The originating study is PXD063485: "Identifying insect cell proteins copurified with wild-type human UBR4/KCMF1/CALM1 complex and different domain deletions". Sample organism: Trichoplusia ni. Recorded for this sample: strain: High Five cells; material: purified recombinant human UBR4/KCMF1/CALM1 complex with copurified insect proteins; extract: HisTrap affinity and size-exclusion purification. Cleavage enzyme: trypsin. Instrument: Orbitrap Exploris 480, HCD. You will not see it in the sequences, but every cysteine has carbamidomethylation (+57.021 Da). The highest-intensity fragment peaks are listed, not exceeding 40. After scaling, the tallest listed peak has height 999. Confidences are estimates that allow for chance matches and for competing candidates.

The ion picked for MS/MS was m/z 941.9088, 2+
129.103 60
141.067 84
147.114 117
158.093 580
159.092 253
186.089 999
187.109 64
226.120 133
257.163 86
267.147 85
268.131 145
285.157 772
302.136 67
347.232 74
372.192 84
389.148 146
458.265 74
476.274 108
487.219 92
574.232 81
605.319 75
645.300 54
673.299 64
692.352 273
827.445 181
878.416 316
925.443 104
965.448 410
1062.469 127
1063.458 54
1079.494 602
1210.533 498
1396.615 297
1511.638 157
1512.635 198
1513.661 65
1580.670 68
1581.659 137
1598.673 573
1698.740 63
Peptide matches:
- NAVSDWMNSGESEETVK (99%)
PTMs: none; Error: -1.1 ppm; Share of listed intensity explained: 91%; Backbone bonds with an ion: 13 of 16; Protein: 28S ribosomal protein S35, mitochondrial (LOC113508990, A0A7E5X5V2); Protein's organism: Trichoplusia ni
Peak labels:
mz,ion
129.103,y(1)-H2O
147.114,y(1)
158.093,a(2)
159.092,W immonium
186.089,b(2)
187.109,int(VS)
257.163,a(3)
267.147,b(3)-H2O
268.131,b(3)-NH3
285.157,b(3)
302.136,int(VSD)
347.232,y(3)
372.192,b(4)
389.148,int(SDW)
458.265,y(4)-H2O
476.274,y(4)
487.219,b(5)
605.319,y(5)
645.300,a(6)
673.299,b(6)
692.352,y(6)
878.416,y(8)
965.448,y(9)
1062.469,y(10)-NH3
1079.494,y(10)
1210.533,y(11)
1396.615,y(12)
1511.638,y(13)
1512.635,y(13) M+1
1580.670,y(14)-H2O
1581.659,y(14)-NH3
1598.673,y(14)